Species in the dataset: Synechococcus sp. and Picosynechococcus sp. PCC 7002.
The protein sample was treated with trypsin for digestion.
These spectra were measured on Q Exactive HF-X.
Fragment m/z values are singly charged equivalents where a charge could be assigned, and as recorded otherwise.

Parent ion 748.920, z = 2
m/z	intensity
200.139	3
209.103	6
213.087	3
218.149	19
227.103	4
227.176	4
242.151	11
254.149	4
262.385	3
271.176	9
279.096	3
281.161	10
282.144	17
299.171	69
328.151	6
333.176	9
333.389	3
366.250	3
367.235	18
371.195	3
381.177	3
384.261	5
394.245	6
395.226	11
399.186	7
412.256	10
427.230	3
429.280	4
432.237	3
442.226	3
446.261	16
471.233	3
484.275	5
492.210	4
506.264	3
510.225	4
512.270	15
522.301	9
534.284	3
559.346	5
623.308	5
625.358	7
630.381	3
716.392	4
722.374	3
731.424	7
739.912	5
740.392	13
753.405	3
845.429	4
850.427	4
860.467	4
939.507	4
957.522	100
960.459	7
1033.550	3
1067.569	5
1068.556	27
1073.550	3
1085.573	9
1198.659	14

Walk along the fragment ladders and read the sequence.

The neutral mass calculated from the precursor m/z 748.920 and charge 2+ is 1495.825 Da.

Beginning at water plus a proton (19.018), read the y ions from the C-terminus:
y2 218.149: +199.131 = a gap, perhaps A + K
y3 333.176: +115.027 = D
y4 446.261: +113.085 = L/I
y5 559.346: +113.085 = L/I
y6 630.381: +71.035 = A
y7 731.424: +101.043 = T
y8 860.467: +129.043 = E
y9 957.522: +97.055 = P
y10 1085.573: +128.051 = Q
y11 1198.659: +113.086 = L/I
What is left from the last y ion to MH+: 298.17 = an unassigned stretch

b series from the N-terminal end, starting value H+ (1.007):
b 299.171: +298.164 = an unassigned stretch
b 412.256: +113.085 = L/I

The steps fix <gap 298.164>LQPETALLD<gap 199.131>, where a mass stands for residues that they leave open. Leu and Ile weigh the same, so both are written L.

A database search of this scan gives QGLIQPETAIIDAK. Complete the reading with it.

QGL weighs 298.164, for the gap of 298.164.
AK weighs 199.132, for the gap of 199.131.
Total: 1495.825 Da calculated, 1495.825 Da from the precursor.

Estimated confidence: confident
Identified fragments:
y2-H2O: 200.139
y2: 218.149
int PE: 227.103
int LI: 227.176
int IQ: 242.151
a3: 271.176
b3-H2O: 281.161
b3-NH3: 282.144
b3: 299.171
int PET: 328.151
y3: 333.176
a4: 384.261
b4-H2O: 394.245
b4-NH3: 395.226
int PETA: 399.186
b4: 412.256
y4: 446.261
int PETAI: 512.270
b5-H2O: 522.301
y10-H2O++: 534.284
y5: 559.346
int PETAII: 625.358
y6: 630.381
y7: 731.424
prec-H2O++: 739.912
prec-NH3++: 740.392
b8-NH3: 850.427
y8: 860.467
y9-H2O: 939.507
y9: 957.522
b10-H2O: 1033.550
y10-H2O: 1067.569
y10-NH3: 1068.556
y10: 1085.573
y11: 1198.659